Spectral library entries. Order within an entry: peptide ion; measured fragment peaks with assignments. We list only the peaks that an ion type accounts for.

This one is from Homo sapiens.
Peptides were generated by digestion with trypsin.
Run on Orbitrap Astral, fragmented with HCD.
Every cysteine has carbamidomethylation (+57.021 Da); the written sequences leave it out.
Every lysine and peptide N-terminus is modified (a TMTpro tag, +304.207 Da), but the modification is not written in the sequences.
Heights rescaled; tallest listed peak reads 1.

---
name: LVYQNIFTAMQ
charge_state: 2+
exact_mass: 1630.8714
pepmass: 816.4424
Mz: [120.081,136.075,147.076,278.116,305.215,406.173,418.300,450.201,517.366,680.430,808.491,922.532,1035.623]
y: [0.191,0.335,0.440,0.162,0.067,0.076,0.187,0.071,0.683,0.500,0.081,1.000,0.070]
label: ["immonium F","immonium Y","y(1)","y(2)","cleaved tag","internal YQN","b(1)","y(4)","b(2)","b(3)","b(4)","b(5)","b(6)"]
Confidence in the match: confident, 99%

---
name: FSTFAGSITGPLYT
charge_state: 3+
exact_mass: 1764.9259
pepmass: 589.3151
Mz: [120.065,120.081,136.076,452.279,475.253,532.273,539.310,583.318,583.644,612.364,622.352,640.361,769.419,787.427,830.471,858.467,915.485,984.517]
y: [0.278,1.000,0.920,0.248,0.103,0.121,0.105,0.361,0.328,0.149,0.406,0.445,0.106,0.340,0.155,0.325,0.231,0.403]
label: ["y(1)","immonium F","immonium Y","b(1)","y(4)-H2O","y(5)-H2O","b(2)","precursor-H2O^3","precursor-NH3^3","a(3)","b(3)-H2O","b(3)","b(4)-H2O","b(4)","a(5)","b(5)","b(6)","b(7)-H2O"]
Confidence in the match: confident, 99%

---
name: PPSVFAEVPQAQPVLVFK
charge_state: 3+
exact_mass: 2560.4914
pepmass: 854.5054
Mz: [120.080,297.154,305.212,310.212,348.155,425.214,451.317,586.353,598.385,657.426,685.416,697.456,810.533,832.490,1004.567,1006.660,1032.571,1131.640]
y: [1.000,0.305,0.589,0.367,0.255,0.763,0.561,0.526,0.679,0.142,0.685,0.370,0.223,0.372,0.309,0.391,0.564,0.306]
label: ["immonium F","internal PQA","cleaved tag","internal PVL","internal FAE","internal PQAQ","y(1)","b(3)","y(2)","a(4)","b(4)","y(3)","y(4)","b(5)","a(7)","y(6)","b(7)","b(8)"]
Confidence in the match: confident, 99%

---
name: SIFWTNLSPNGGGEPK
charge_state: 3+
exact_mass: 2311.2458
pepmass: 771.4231
Mz: [120.080,159.092,167.081,185.090,188.102,212.102,216.099,269.124,274.692,301.115,305.214,326.146,364.251,392.247,451.319,477.333,505.328,512.206,521.287,530.290,548.372,624.399,652.396,734.437,765.413,838.482,848.478,921.513,962.522,1053.564,1059.571,1138.654,1146.606,1166.650,1253.683]
y: [0.169,0.341,0.082,0.060,0.033,0.105,0.037,0.031,0.085,0.038,0.172,0.034,0.035,0.204,0.287,0.066,0.302,0.058,0.123,0.148,1.000,0.037,0.556,0.101,0.073,0.094,0.097,0.097,0.046,0.261,0.128,0.031,0.043,0.050,0.126]
label: ["immonium F","immonium W","internal SP-H2O","internal SP","internal TN-CO","internal PN","internal TN","internal PNG","y(2)^2","internal GGGE","cleaved tag","internal PNGG","a(1)","b(1)","y(1)","a(2)","b(2)","internal PNGGGE","y(8)-H2O^2","y(8)^2","y(2)","a(3)","b(3)","y(4)","precursor-H2O^3","b(4)","y(6)","b(5)-H2O","y(7)","b(6)","y(8)","a(7)","y(9)","b(7)","b(8)"]
Confidence in the match: confident, 99%